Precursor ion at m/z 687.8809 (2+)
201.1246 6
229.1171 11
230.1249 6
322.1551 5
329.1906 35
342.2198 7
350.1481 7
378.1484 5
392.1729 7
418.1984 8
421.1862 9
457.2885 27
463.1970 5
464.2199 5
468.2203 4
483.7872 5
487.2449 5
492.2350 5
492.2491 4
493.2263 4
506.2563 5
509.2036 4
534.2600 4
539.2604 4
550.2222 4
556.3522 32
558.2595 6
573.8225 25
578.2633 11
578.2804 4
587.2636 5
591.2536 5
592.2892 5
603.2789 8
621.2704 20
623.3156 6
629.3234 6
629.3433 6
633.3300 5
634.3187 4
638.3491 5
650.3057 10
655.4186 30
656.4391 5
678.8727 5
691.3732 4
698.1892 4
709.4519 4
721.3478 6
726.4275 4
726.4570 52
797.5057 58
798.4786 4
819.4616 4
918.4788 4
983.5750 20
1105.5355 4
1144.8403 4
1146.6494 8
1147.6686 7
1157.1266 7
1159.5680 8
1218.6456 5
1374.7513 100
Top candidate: VEYWAAVVKPGR (0.99)
Modified residues: none
Molecular formula: C65H99N17O16
Matched intensity: 66%
Backbone bonds with an ion: 9 of 11
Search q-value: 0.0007
Species: Flavobacterium johnsoniae
Stretches of unproven order: P10-R12
Ions assigned:
201.12: a2
229.12: b2
322.16: internal YW-CO
329.19: y3
350.15: internal YW
421.19: internal YWA
457.29: y4
483.79: y9-NH3++
556.35: y5
573.82: y10++
578.26: b4
629.34: y11-H2O++
638.35: y11++
655.42: y6
678.87: precursor-H2O++
726.46: y7
797.51: y8
918.48: b8
983.58: y9
1146.65: y10
1374.75: precursor

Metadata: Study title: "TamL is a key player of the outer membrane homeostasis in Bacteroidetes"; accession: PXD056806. The biological source of the sample is Flavobacterium johnsoniae. Recorded for this sample: medium: CYE medium. Protease for the digest: trypsin. Instrument used: timsTOF Pro.